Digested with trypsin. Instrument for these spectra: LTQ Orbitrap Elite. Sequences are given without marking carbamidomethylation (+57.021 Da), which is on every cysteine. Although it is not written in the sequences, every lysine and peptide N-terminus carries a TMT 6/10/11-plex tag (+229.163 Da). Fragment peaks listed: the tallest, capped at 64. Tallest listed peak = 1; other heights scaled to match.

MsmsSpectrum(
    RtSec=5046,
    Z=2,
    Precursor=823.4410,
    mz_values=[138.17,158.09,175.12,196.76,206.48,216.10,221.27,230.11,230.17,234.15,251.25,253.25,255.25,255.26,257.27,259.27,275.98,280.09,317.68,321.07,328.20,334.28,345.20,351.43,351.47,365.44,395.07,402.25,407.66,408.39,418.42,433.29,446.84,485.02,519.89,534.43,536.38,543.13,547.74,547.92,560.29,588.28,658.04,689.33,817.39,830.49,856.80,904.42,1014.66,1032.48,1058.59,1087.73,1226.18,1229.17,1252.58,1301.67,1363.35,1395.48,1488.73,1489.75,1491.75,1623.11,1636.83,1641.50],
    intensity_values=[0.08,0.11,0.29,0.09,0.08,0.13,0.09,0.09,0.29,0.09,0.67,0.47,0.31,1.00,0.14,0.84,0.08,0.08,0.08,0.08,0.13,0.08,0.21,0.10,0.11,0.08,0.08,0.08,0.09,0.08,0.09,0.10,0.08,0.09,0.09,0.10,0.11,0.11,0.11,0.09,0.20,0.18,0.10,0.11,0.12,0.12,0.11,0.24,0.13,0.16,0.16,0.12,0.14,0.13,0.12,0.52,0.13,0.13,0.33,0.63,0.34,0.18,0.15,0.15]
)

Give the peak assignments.
ion	m/z
y1-NH3	158.09
y1	175.12
intact tag	230.17
y3-NH3	328.20
b1	345.20
y4	402.25
a3	560.29
b3	588.28
b4	689.33
b5	817.39
b6	904.42
b7	1032.48
y10	1058.59

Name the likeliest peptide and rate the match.
DNETQSQIVGGLR, near certain

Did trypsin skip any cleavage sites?
Missed cleavages: none.

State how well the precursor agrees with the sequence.
The theoretical m/z is 823.4390, which gives an error of +2.5 ppm.